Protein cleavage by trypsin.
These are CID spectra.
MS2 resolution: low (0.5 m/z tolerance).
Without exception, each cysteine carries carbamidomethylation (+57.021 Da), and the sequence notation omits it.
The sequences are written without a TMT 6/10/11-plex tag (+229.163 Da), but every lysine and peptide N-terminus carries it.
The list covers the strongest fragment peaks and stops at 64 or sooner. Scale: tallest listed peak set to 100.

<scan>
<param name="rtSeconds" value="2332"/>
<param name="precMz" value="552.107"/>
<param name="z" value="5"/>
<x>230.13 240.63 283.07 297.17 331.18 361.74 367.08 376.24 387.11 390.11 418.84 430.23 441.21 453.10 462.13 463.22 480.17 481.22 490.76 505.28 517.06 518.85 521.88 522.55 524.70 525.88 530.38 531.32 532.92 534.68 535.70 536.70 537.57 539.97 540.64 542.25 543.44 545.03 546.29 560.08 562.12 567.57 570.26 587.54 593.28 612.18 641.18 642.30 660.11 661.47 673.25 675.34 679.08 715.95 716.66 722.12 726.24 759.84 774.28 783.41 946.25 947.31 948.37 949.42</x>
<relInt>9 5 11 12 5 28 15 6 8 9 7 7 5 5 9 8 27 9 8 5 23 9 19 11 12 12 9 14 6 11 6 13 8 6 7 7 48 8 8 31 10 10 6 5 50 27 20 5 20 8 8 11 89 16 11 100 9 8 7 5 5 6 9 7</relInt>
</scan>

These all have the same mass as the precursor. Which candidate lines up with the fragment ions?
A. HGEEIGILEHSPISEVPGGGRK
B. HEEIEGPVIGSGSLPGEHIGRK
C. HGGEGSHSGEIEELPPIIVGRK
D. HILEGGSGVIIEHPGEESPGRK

Selected: D, HILEGGSGVIIEHPGEESPGRK. Matched b and y ions per candidate: 7 for A, 9 for B, 8 for C and 27 for D.

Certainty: 99%
Labelled peaks:
* 240.63 = b2++
* 297.17 = b3++
* 361.74 = b4++
* 367.08 = b1+
* 376.24 = y1+
* 387.11 = y5++
* 390.11 = b5++
* 418.84 = b6++
* 462.13 = b7++ or b2-H2O+
* 480.17 = b2+
* 481.22 = b2+ isotope
* 490.76 = b8++
* 524.70 = b13+++
* 560.08 = y13+++
* 612.18 = y15+++
* 641.18 = y16+++
* 660.11 = y17+++
* 679.08 = y18+++
* 722.12 = y19+++ or b4+
* 726.24 = y11++